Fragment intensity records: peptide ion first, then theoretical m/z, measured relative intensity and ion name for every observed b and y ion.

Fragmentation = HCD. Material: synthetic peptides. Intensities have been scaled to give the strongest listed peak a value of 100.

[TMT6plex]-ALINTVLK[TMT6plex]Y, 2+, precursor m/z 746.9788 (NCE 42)
301.207 97 b(1)
414.291 100 b(2)
527.375 49 b(3)
539.339 51 y(2)
540.337 6 y(7)++
641.418 51 b(4)
652.423 44 y(3)
656.442 10 b(8)++
742.466 58 b(5)
751.492 17 y(4)
841.534 36 b(6)
852.539 16 y(5)
954.619 23 b(7)
966.582 29 y(6)
1079.666 13 y(7)
1192.750 7 y(8)

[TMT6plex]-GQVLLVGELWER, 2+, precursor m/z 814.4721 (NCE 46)
175.119 78 y(1)
287.192 44 b(1)
304.162 9 y(2)
415.250 100 b(2)
490.241 10 y(3)
514.319 89 b(3)
603.325 22 y(4)
627.403 98 b(4)
732.367 2 y(5)
740.487 56 b(5)
789.389 8 y(6)
839.555 14 b(6)
888.457 7 y(7)
896.577 13 b(7)
1001.541 6 y(8)
1025.619 10 b(8)
1114.625 6 y(9)
1213.694 3 y(10)

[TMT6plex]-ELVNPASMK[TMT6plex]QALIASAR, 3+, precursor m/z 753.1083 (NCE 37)
175.119 70 y(1)
333.188 10 y(3)
359.213 70 b(1)
404.225 20 y(4)
472.297 80 b(2)
517.309 20 y(5)
571.365 70 b(3)
593.877 10 y(9)++
630.393 20 y(6)
659.397 20 y(10)++
685.408 100 b(4)
701.430 20 y(7)
702.913 20 y(11)++
714.918 30 b(9)++
738.432 10 y(12)++
778.947 30 b(10)++
786.958 90 y(13)++
814.466 40 b(11)++
829.489 30 y(8)
843.980 50 y(14)++
853.498 10 b(6)
871.008 50 b(12)++
893.514 40 y(15)++
927.550 20 b(13)++
950.056 30 y(16)++
963.068 20 b(14)++
1006.584 10 b(15)++
1042.103 30 b(16)++
1404.819 20 y(11)
1572.909 20 y(13)

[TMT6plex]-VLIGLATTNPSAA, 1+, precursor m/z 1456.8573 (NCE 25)
442.323 8 b(2)
555.407 28 b(3)
612.428 9 b(4)
725.512 26 b(5)
796.549 43 b(6)
897.597 28 b(7)
998.645 16 b(8)
1112.688 100 b(9)
1296.772 16 b(11)
1367.810 23 b(12)

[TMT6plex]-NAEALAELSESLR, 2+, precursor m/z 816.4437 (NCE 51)
175.119 85 y(1)
288.203 10 y(2)
344.213 79 b(1)
375.235 22 y(3)
415.250 40 b(2)
504.278 3 y(4)
544.293 100 b(3)
591.310 4 y(5)
615.330 98 b(4)
704.394 7 y(6)
728.414 43 b(5)
799.451 22 b(6)
833.436 1 y(7)
904.473 2 y(8)
928.494 10 b(7)
1088.595 1 y(10)